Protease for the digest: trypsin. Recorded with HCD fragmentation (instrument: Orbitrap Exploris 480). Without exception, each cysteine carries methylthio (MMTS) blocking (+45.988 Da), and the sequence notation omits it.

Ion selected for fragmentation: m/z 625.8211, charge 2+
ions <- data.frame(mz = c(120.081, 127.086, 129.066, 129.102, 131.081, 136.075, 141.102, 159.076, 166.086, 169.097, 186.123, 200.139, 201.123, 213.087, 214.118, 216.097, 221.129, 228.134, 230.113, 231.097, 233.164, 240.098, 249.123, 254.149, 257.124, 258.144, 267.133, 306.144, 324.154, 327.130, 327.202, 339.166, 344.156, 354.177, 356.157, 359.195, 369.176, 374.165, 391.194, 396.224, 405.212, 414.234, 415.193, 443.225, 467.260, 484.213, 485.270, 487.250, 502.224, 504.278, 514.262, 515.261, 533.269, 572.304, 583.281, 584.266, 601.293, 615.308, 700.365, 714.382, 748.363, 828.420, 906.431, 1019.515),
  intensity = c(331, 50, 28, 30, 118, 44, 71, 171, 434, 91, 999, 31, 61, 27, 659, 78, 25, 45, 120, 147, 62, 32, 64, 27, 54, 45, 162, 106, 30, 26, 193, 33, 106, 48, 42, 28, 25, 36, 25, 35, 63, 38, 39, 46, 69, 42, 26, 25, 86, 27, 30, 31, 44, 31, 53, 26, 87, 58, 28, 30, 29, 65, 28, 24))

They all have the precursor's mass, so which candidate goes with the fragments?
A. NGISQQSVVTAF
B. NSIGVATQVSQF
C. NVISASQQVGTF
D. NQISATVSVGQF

Result: C, NVISASQQVGTF. Matched b and y ions by option: 1 for A, 1 for B, 10 for C and 5 for D.

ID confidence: very strong, 99%
Matched peaks:
  166.086 y1
  267.133 y2
  324.154 y3
  214.118 b2
  327.202 b3
  414.234 b4
  485.270 b5
  572.304 b6
  700.365 b7
  828.420 b8
  249.123 y2-18
  306.144 y3-18
  405.212 y4-18
  533.269 y5-18
  748.363 y7-18
  906.431 y9-18
  1019.515 y10-18
  396.224 b4-18
  467.260 b5-18
  186.123 a2
  131.081 internal-SA-28
  159.076 internal-SA
  200.139 internal-QV-28
  201.123 internal-IS
  216.097 internal-SQ
  228.134 internal-QV
  257.124 internal-QQ
  258.144 internal-VGT
  344.156 internal-SQQ
  359.195 internal-ISAS
  374.165 internal-SASQ
  415.193 internal-ASQQ
  443.225 internal-SQQV
  120.081 F immonium